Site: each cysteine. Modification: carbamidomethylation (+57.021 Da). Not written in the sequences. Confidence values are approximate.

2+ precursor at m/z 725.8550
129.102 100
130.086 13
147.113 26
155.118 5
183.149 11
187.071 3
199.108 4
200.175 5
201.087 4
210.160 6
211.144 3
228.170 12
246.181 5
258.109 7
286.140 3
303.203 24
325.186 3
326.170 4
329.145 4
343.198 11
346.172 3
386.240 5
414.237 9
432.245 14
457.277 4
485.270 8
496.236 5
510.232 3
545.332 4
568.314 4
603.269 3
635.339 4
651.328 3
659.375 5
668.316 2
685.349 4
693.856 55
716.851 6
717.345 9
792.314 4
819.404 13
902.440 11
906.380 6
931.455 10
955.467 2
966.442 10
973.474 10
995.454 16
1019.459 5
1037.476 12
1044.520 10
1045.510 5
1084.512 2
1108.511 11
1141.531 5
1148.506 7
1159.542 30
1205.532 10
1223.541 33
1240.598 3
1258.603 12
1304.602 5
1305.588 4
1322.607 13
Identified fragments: y1 = 147.11, y2 = 246.18, y3 = 303.20, y4 = 432.25, y5 = 545.33, y6 = 659.38, y7 = 819.40, y8 = 966.44, y9 = 1037.48, y10 = 1108.51, y11 = 1223.54, y12 = 1322.61, b2 = 228.17, b3 = 343.20, b4 = 414.24, b5 = 485.27, b8 = 906.38, b9 = 1019.46, b9++ = 510.23, b10 = 1148.51, b11 = 1205.53, b11++ = 603.27, b12 = 1304.60, y1-H2O = 129.10, y1-NH3 = 130.09, y8-CH4SO = 902.44, y9-CH4SO = 973.47, y10-CH4SO = 1044.52, y11-CH4SO = 1159.54, y12-CH4SO = 1258.60, y12-NH3 = 1305.59, b2-H2O = 210.16, b2-NH3 = 211.14, b3-H2O = 325.19, b3-NH3 = 326.17, b9-CH4SO = 955.47, b10-CH4SO = 1084.51, b11-CH4SO = 1141.53, b12-CH4SO = 1240.60, a2 = 200.18, a4 = 386.24, a5 = 457.28, precursor-CH4SO++ = 693.86, precursor-H2O++ = 716.85, precursor-NH3++ = 717.35, internal-DA = 187.07, internal-VDA = 286.14
Possible identities:
1. KVDAAM(ox)CNIEGVK: 0.99
Calculated mass: 1449.6956 Da
Another precursor seems to contribute: AEGAQPTEATAM(ox)MK, charge 2, m/z 726.33; its peaks: b2 = 201.09, b3 = 258.11, b4 = 329.15, y6 = 668.32, y9 = 995.45

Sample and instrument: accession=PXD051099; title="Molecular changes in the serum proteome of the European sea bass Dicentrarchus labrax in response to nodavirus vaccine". In terms of species, the sample is from Dicentrarchus labrax. Digestion: trypsin. MS used: Orbitrap Exploris 480.